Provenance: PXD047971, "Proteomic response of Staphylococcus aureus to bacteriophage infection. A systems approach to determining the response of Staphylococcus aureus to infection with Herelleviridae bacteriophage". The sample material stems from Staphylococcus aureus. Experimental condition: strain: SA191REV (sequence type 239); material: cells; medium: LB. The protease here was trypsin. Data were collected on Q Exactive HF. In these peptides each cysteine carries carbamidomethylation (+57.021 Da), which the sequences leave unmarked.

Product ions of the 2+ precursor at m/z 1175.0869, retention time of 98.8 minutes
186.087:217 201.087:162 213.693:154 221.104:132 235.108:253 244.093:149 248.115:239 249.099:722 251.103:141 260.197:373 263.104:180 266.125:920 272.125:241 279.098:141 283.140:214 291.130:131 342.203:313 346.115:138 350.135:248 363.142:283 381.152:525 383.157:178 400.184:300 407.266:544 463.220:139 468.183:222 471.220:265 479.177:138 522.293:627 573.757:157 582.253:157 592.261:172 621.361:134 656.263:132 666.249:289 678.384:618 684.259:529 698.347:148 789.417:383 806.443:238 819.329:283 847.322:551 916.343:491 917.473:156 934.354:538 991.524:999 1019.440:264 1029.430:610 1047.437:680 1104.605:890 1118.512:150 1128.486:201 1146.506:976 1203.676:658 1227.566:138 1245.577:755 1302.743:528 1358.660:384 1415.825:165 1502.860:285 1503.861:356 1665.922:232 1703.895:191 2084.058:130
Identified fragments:
int GQ: 186.087
int DF-CO: 235.108
int QD: 244.093
b2-H2O: 248.115
b2-NH3: 249.099
int YS: 251.103
y2: 260.197
int DF: 263.104
b2: 266.125
int GVD: 272.125
b3-H2O: 363.142
b3: 381.152
int QGVD: 400.184
y3: 407.266
b4: 468.183
y4: 522.293
b10(2+): 573.757
y5: 621.361
a6: 656.263
b6-H2O: 666.249
y6: 678.384
b6: 684.259
y7-NH3: 789.417
y7: 806.443
a7: 819.329
b7: 847.322
b8-H2O: 916.343
y8-NH3: 917.473
b8: 934.354
y9: 991.524
a9: 1019.440
b9-H2O: 1029.430
b9: 1047.437
y10: 1104.605
a10: 1118.512
b10: 1146.506
y11: 1203.676
b11-H2O: 1227.566
b11: 1245.577
y12: 1302.743
b12: 1358.660
y13: 1415.825
y14: 1502.860
y14 13C: 1503.861
y15: 1665.922
y19: 2084.058
Proposed peptides: {"HQDSSEYSIVVLGQQGVDFLK": "99%"}
Modified residues: none | Chemical formula: C104H161N27O35 | Precursor error: -2.4 ppm | Explained intensity: 85% | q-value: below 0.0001 | Source protein: ATP synthase gamma chain (atpG, Q99SF4) | Location: 107-127 | Species: Staphylococcus aureus | Order taken from the database: H1-Q2, S5-E6, G13-Q14, L20-K21